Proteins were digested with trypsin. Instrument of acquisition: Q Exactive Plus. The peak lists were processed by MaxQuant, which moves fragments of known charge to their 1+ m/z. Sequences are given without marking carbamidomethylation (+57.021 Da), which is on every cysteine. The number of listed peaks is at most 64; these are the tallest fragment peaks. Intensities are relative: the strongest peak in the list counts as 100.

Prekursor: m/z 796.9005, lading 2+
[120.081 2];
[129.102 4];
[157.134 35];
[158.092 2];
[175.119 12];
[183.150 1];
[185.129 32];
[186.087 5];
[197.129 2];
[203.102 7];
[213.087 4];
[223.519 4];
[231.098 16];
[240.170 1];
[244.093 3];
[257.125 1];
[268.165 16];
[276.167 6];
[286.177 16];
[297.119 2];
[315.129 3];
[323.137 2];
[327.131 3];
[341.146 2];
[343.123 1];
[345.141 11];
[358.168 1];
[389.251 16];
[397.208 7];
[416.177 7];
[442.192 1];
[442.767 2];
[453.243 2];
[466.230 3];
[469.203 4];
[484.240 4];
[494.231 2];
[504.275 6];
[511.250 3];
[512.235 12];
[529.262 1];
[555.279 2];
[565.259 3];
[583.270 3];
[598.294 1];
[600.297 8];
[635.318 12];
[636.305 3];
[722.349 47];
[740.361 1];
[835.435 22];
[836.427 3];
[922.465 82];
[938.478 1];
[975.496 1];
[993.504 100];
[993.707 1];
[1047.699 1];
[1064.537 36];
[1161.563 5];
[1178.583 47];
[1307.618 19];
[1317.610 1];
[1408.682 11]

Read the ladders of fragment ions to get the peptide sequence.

Given a precursor m/z of 796.9005 and a charge of 2+, the neutral mass equals 1591.786 Da.

y series, read from the C-terminus, beginning at water plus a proton (19.018):
y1 175.119: +156.101 = R
y2 276.167: +101.048 = T
y3 389.251: +113.084 = L/I
y4 504.275: +115.024 = D
y5 635.318: +131.043 = M
y6 722.349: +87.031 = S
y7 835.435: +113.086 = L/I
y8 922.465: +87.030 = S
y9 993.504: +71.039 = A
y10 1064.537: +71.033 = A
y11 1178.583: +114.046 = N
y12 1307.618: +129.035 = E
y13 1408.682: +101.064 = T
From the last y ion to the whole peptide (MH+): 184.11 = a gap consistent with A + L/I

The b-ion series, read from the N-terminus, with a start of 1.007 (one proton):
b2 185.129: +184.122 = a gap consistent with A + L/I
b3 286.177: +101.048 = T
b5 529.262: +243.085 = a gap consistent with D + Q, or E + N, or G + W
b6 600.297: +71.035 = A

So far the sequence reads {184.122}TENAASLSMDLTR, with masses in place of the unread parts. Leu and Ile weigh the same, so both are written L.

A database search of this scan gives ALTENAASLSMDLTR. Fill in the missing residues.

- AL: calculated 184.121, observed 184.122
Calculated mass 1591.788 Da; observed 1591.786 Da.

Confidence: 99%
Annotation: a2 (157.134) | y1-NH3 (158.092) | y1 (175.119) | b2 (185.129) | int. NA (186.087) | int. TE-CO (203.102) | int. TE-H2O (213.087) | int. TE (231.098) | int. EN (244.093) | int. NAA (257.125) | b3-H2O (268.165) | y2 (276.167) | b3 (286.177) | int. ENA-H2O (297.119) | int. ENA (315.129) | int. TEN-H2O (327.131) | int. TEN (345.141) | y3 (389.251) | b4-H2O (397.208) | int. TENA (416.177) | y4 (504.275) | b5-H2O (511.250) | b5-NH3 (512.235) | b5 (529.262) | b6-NH3 (583.270) | b6 (600.297) | y5 (635.318) | y6 (722.349) | b8-H2O (740.361) | y7 (835.435) | y8 (922.465) | y9-H2O (975.496) | y9 (993.504) | y10 (1064.537) | y11-NH3 (1161.563) | y11 (1178.583) | y12 (1307.618) | y13 (1408.682)